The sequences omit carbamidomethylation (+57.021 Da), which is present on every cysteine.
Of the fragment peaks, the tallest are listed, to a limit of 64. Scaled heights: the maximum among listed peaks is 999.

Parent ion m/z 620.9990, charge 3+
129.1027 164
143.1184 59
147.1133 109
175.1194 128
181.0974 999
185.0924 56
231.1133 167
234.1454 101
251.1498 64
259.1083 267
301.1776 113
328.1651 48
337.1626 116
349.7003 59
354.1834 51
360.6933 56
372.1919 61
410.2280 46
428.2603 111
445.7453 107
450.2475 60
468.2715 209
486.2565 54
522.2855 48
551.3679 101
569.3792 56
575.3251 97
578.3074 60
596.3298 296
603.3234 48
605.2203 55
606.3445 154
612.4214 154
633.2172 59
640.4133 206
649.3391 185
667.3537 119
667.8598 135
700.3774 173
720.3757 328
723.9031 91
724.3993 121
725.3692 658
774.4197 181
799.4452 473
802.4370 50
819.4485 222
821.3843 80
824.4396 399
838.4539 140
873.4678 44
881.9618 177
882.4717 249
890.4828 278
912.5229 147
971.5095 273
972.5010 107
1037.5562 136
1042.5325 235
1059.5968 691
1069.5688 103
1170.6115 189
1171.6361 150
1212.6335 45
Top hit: AQHLQAAVAFVEQGHVR (prob. 99%)
Elemental formula: C82H129N27O23 | Monoisotopic mass: 1859.9755 Da | Precursor mass error: -0.2 ppm | Share of listed intensity explained: 37% | From protein: U3 small nucleolar ribonucleoprotein protein IMP3 (IMP3, Q9NV31) | Protein positions: 121-137 | Taxon: Homo sapiens | Measured neutral mass: 1859.975 Da | Stretches of unproven order: A1-H3, G14-V16
Fragment matches:
175.1194,y1
337.1626,b3
354.1834,y6-H2O^2
360.6933,b7^2
410.2280,b8^2
445.7453,b9^2
450.2475,b4
468.2715,y4
486.2565,y8^2
578.3074,b5
596.3298,y5
649.3391,b6
720.3757,b7
725.3692,y6
819.4485,b8
824.4396,y7
873.4678,b9-NH3
890.4828,b9
971.5095,y8
1037.5562,b10
1042.5325,y9

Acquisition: Sample origin: Homo sapiens. Experimental condition: run type: fraction series; strain: Hep3B; material: cells; health: hepatocellular carcinoma; method: Q Exactive, data-dependent LC-MS/MS; fraction: fraction 11. Peptides were fragmented with HCD.